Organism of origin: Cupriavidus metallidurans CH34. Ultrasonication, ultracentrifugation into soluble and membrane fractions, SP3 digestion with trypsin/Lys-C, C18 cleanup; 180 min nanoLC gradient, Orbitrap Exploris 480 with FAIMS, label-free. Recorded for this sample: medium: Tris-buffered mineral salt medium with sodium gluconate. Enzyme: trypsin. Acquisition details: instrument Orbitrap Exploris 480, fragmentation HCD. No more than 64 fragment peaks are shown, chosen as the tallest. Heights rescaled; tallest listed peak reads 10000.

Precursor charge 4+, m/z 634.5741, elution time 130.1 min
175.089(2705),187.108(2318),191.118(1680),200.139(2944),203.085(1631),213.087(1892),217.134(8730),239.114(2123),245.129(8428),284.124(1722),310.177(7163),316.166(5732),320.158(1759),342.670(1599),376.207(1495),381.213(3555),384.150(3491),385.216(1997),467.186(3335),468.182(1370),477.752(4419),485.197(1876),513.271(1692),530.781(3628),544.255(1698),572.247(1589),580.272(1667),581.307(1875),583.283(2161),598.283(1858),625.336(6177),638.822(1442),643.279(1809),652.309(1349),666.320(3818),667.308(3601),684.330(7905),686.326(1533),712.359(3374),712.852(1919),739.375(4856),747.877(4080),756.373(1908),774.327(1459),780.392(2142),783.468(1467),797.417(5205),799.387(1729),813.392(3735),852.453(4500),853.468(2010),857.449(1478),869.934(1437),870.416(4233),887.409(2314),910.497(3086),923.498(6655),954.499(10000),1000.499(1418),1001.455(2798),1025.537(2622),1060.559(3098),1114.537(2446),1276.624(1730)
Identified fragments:
| m/z | ion |
|---|---|
| 310.177 | y(2) |
| 381.213 | y(3) |
| 625.336 | y(5) |
| 739.375 | y(6) |
| 852.453 | y(7) |
| 923.498 | y(8) |
| 1060.559 | y(9) |
| 530.781 | y(9)^2 |
| 581.307 | y(10)^2 |
| 1276.624 | y(11) |
| 638.822 | y(11)^2 |
| 712.359 | y(12)^2 |
| 747.877 | y(13)^2 |
| 813.392 | y(14)^2 |
| 869.934 | y(15)^2 |
| 200.139 | b(2) |
| 583.283 | b(6) |
| 684.330 | b(7) |
| 342.670 | b(7)^2 |
| 797.417 | b(8) |
| 910.497 | b(9) |
| 666.320 | b(7)-H2O |
| 667.308 | b(7)-NH3 |
| 780.392 | b(8)-NH3 |
| 175.089 | MA-CO internal |
| 203.085 | MA internal |
| 213.087 | PD internal |
| 217.134 | PF-CO internal |
| 239.114 | TH internal |
| 245.129 | PF internal |
| 316.166 | PFA internal |
| 384.150 | PDGN internal |
| 485.197 | PDGNT internal |
| 598.283 | PDGNTL internal |
Rank 1: AKPDGNTLLMAFDTHAINPFAYK 99%
Modifications: none; Elemental formula: C116H175N29O33S; Calculated mass: 2534.2628 Da; Mass error: +1.8 ppm; Explained intensity: 65%; Cleavages seen: 16 of 22; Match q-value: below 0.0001; Protein: Extra-cytoplasmic Solute Receptor (bug, Q1LJB2); Location: 94-116; Taxon: Cupriavidus metallidurans; Precursor neutral mass: 2534.267 Da; Order not fixed by the main ion series: A1-K2, P3-N6, P19-F20, Y22-K23